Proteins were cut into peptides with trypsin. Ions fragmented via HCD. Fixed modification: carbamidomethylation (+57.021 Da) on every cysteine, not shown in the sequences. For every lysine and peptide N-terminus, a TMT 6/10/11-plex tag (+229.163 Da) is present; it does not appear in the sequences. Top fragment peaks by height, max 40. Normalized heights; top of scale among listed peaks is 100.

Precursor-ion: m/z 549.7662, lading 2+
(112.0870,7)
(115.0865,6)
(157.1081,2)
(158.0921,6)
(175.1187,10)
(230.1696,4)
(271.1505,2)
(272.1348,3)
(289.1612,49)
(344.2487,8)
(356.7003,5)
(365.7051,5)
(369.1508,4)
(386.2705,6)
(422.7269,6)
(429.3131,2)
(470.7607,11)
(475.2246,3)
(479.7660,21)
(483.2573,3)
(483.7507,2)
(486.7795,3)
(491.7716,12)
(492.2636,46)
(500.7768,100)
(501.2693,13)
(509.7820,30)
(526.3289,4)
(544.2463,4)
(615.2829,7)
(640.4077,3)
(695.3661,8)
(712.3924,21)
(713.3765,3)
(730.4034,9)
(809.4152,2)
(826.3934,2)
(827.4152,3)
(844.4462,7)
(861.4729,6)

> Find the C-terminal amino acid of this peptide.
Arginine, symbol R.

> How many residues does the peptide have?
The peptide is 8 residues long.

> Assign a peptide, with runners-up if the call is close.
RAS(ph)ADGGR [near certain]

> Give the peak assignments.
112.09 imm(R-NH3) | 157.11 y1-H2O | 158.09 y1-NH3 | 175.12 y1 | 230.17 cleaved tag | 271.15 y3-H2O | 272.13 y3-NH3 | 289.16 y3 | 356.70 b5-H3PO4^2+ | 386.27 b1 | 429.31 a2 | 475.22 y5 | 500.78 parent-H3PO4^2+ | 526.33 b3-H3PO4 | 544.25 y6-H3PO4 | 615.28 y7-H3PO4 | 712.39 b5-H3PO4

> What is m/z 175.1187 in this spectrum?
You are looking at y1 at m/z 175.1187, which corresponds to the last residue (R), charge 1+.